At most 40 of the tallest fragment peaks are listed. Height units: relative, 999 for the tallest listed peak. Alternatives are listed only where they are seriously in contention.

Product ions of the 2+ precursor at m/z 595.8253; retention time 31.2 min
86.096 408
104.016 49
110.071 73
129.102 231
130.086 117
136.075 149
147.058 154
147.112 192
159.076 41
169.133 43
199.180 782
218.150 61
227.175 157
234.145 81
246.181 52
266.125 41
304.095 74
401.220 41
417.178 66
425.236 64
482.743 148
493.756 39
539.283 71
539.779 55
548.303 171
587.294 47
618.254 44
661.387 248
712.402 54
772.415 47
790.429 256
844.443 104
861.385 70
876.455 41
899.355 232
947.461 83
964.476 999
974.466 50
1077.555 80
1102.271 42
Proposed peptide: IIC[Propionamide]EINSLSK
ID confidence: 90%
Modified residues: propionamide on C3; Elemental formula: C51H91N13O17S; Theoretical neutral mass: 1189.6377 Da; Error: -1.4 ppm; Matched intensity: 72%; Measured neutral mass: 1189.636 Da
Fragment annotation: 147.112 y1 | 234.145 y2 | 548.303 y5 | 661.387 y6 | 790.429 y7 | 964.476 y8 | 482.743 y8++ | 1077.555 y9 | 539.283 y9++ | 227.175 b2 | 401.220 b3 | 129.102 y1-H2O | 130.086 y1-NH3 | 772.415 y7-H2O | 199.180 a2 | 304.095 int C[Propionamide]E | 417.178 int IC[Propionamide]E | 86.096 imm L/I

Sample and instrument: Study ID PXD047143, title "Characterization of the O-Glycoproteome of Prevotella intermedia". Sample origin: Prevotella intermedia ATCC 25611 = DSM 20706. Sample conditions: strain: ATCC 25611. Protein cleavage by trypsin. Spectra from Orbitrap Fusion Lumos.